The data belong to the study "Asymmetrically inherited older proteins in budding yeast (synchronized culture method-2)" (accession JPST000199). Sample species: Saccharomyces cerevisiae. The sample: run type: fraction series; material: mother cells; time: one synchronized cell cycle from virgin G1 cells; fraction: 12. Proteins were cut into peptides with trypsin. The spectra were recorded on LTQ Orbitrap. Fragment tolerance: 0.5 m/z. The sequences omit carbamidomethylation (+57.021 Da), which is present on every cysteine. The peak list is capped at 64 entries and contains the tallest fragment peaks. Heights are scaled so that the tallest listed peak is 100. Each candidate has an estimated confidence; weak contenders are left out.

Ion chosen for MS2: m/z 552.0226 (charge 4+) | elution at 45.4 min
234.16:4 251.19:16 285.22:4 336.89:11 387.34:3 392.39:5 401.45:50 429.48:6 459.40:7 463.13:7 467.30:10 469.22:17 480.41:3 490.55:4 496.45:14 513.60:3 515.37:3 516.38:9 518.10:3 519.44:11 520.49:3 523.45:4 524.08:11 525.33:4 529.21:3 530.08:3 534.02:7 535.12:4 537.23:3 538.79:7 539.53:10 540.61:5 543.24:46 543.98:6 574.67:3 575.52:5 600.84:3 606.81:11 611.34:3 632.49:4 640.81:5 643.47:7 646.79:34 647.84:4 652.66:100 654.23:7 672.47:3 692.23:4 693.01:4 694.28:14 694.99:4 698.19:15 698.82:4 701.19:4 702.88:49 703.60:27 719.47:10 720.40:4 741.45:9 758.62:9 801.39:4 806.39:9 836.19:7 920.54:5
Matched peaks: 702.88 -> y12++, 469.22 -> y12+++, 606.81 -> y15+++, 652.66 -> y16+++, 698.19 -> y17+++, 251.19 -> b2, 672.47 -> b5, 336.89 -> b5++, 801.39 -> b6, 401.45 -> b6++
Plausible peptides:
  IHHFHEPMLHNSSEEQVK(+6) - 0.99
Calculated monoisotopic mass: 2204.0528 Da; Precursor mass error: +3.8 ppm; Matched intensity: 41%; Bonds covered: 5 of 17; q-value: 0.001; Source protein: Peroxisomal membrane protein PEX15 (PEX15, Q08215); Protein positions: 267-284; Organism: Saccharomyces cerevisiae; Precursor neutral mass: 2204.061 Da